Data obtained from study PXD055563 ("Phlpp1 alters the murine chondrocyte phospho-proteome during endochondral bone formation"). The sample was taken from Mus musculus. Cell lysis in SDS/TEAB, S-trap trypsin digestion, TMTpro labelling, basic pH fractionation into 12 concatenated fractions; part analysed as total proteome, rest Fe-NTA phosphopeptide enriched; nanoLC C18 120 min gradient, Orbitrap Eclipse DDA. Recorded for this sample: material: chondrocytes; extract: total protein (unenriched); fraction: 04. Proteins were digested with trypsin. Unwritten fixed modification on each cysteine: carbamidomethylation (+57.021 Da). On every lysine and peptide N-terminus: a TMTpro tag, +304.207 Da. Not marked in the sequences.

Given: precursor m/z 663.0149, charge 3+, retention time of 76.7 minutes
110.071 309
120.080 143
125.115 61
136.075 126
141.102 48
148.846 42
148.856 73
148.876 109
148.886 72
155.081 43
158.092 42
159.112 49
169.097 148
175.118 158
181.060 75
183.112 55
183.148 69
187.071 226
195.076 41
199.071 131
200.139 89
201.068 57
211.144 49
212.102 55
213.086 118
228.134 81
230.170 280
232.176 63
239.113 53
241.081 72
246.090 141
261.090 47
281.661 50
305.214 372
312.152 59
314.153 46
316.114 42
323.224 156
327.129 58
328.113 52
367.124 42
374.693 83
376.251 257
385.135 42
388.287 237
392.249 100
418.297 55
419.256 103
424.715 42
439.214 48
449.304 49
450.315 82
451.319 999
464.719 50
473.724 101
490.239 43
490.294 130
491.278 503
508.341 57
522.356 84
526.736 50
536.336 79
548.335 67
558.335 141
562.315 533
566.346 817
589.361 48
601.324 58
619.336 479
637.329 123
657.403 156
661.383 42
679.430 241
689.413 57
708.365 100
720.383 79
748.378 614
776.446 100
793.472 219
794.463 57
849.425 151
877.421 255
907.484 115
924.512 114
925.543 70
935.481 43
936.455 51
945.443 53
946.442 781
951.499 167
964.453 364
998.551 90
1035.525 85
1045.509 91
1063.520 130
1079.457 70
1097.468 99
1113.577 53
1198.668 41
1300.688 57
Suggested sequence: AN[+0.9840]AGEESVMNLDK 98%
Calculated mass: 1986.0225 Da; Mass error: +0.2 ppm; Explained intensity: 57%; Bond coverage: 12 of 12; Protein: Succinate dehydrogenase [ubiquinone] flavoprotein subunit, mitochondrial (Sdha, Q8K2B3); Position in protein: 486-498; Taxon: Mus musculus; Order not fixed by the main ion series: none
Assignments:
mz,ion
187.071,internal N[+0.9840]A
200.139,internal NL-28
228.134,internal NL
246.090,internal MN
305.214,tag ion
316.114,internal GEE
376.251,b1
451.319,y1
491.278,b2
548.335,y2-18
562.315,b3
566.346,y2
601.324,b4-18
619.336,b4
679.430,y3
720.383,a5
748.378,b5
776.446,y4-17
793.472,y4
849.425,a6
877.421,b6
907.484,y5-17
924.512,y5
936.455,a7
946.442,b7-18
964.453,b7
1035.525,a8
1045.509,b8-18
1063.520,b8